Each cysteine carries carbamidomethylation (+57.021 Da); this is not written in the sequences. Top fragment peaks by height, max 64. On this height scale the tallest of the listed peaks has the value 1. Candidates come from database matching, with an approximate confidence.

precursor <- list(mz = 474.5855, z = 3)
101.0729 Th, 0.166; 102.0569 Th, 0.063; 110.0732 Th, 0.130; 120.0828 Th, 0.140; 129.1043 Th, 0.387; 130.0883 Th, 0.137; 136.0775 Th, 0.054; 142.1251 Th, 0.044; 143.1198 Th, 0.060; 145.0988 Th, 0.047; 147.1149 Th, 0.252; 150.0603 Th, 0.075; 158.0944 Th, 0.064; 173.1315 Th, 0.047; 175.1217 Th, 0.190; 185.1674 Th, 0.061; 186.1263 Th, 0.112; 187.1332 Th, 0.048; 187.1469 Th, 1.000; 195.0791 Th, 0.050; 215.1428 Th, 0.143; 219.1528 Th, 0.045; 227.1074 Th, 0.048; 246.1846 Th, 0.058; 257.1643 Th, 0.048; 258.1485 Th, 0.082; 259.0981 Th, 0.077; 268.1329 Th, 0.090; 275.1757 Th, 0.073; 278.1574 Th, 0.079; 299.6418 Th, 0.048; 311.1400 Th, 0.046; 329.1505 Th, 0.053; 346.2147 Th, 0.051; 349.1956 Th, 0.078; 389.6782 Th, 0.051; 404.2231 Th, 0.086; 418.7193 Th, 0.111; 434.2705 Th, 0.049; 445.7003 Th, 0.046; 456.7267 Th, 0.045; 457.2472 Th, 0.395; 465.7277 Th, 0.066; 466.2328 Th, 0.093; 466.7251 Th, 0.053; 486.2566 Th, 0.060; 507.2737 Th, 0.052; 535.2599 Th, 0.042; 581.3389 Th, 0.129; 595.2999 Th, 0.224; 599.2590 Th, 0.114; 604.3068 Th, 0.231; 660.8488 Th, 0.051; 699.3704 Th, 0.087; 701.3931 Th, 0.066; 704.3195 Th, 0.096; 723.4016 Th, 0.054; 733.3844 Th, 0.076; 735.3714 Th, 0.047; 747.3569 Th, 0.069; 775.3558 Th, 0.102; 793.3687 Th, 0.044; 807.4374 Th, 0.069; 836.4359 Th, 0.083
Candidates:
1. TIEEIHNVHAMK, probability 0.99
Chemical formula: C61H100N18O19S | Share of listed intensity explained: 46% | Neutral mass: 1420.735 Da
Assignments: 102.06 -> Imm-E; 110.07 -> Imm-H; 129.10 -> y1-18; 130.09 -> y1-17; 147.11 -> y1; 187.15 -> a2; 215.14 -> b2; 278.16 -> y2; 349.20 -> y3; 418.72 -> y7^2+; 486.26 -> y4; 595.30 -> y10-18^2+; 604.31 -> y10^2+; 660.85 -> y11^2+; 699.37 -> y6; 836.44 -> y7

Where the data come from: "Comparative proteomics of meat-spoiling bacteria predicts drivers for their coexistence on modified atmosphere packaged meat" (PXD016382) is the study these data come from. Experimental condition: material: bacterial cells; medium: meat simulation medium; time: exponential growth phase. Cleavage enzyme: trypsin. Fragment spectra were generated by HCD and measured on Q Exactive HF-X.